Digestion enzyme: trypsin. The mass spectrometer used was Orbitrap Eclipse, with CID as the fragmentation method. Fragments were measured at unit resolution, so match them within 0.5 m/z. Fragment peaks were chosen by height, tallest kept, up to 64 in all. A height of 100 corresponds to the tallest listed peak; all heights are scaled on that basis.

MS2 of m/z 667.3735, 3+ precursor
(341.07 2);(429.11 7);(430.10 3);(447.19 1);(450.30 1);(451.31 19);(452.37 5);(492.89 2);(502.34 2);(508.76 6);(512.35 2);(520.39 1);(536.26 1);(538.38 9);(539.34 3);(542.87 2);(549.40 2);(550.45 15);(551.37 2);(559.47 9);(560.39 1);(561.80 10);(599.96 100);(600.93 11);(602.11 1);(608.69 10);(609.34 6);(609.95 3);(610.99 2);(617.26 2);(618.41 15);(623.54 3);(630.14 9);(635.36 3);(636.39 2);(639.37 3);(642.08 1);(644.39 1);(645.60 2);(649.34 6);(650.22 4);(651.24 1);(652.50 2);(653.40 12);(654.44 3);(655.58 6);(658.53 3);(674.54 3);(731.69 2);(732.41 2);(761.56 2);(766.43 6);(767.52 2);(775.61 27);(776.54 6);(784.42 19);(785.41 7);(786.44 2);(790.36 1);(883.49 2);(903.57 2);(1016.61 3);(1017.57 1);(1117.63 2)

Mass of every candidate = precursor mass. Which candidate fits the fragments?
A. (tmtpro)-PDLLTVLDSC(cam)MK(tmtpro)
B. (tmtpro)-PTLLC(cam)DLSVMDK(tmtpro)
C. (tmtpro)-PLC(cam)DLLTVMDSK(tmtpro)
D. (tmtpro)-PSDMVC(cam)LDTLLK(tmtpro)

It is C, (tmtpro)-PLC(cam)DLLTVMDSK(tmtpro). b and y ions matched: 2 for A, 4 for B, 11 for C and 2 for D.

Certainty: confident, 99%
Peak assignments: 599.96 (b8-H2O++) | 775.61 (b11++) | 451.31 (y1) | 784.42 (y4) | 550.45 (b7-H2O++) | 653.40 (y3) | 608.69 (b8++) | 538.38 (y2) | 559.47 (b7++) | 785.41 (y4 iso1) | 508.76 (b6++) | 452.37 (y1 iso1) | 654.44 (y3 iso1) | 674.54 (b9++) | 539.34 (y2 iso1) | 1016.61 (b6) | 635.36 (y3-H2O) | 903.57 (b5) | 636.39 (y3-H2O iso1) | 1017.57 (b6 iso1)